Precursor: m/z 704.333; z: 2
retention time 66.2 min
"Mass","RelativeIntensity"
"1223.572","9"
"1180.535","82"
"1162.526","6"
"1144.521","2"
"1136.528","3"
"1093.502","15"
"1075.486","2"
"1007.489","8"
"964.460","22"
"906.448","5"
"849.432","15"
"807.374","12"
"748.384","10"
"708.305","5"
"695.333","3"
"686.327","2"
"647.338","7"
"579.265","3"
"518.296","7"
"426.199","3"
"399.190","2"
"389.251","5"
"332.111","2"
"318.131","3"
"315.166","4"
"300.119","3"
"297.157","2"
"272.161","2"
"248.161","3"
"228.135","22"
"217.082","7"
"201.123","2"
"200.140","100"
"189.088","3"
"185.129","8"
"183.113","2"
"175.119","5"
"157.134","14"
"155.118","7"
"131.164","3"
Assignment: (+57.02)-GLSEDTTEETLR (60%); or anything else (40%)
Assigned peaks:
  175.119 y1
  183.113 int. LS-H2O
  189.088 int. SE-CO
  200.140 a2
  201.123 int. LS
  217.082 int. SE
  228.135 b2
  297.157 b3-H2O
  300.119 int. DTT-H2O
  315.166 b3
  318.131 int. DTT
  332.111 int. SED
  389.251 y3
  426.199 b4-H2O
  518.296 y4
  647.338 y5
  695.333 p-H2O²⁺
  748.384 y6
  849.432 y7
  964.460 y8
  1075.486 y9-H2O
  1093.502 y9
  1162.526 y10-H2O
  1180.535 y10

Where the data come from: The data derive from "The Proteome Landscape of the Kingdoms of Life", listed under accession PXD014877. Proteins were digested with trypsin. Fragmentation was carried out by HCD, with Q Exactive as the instrument.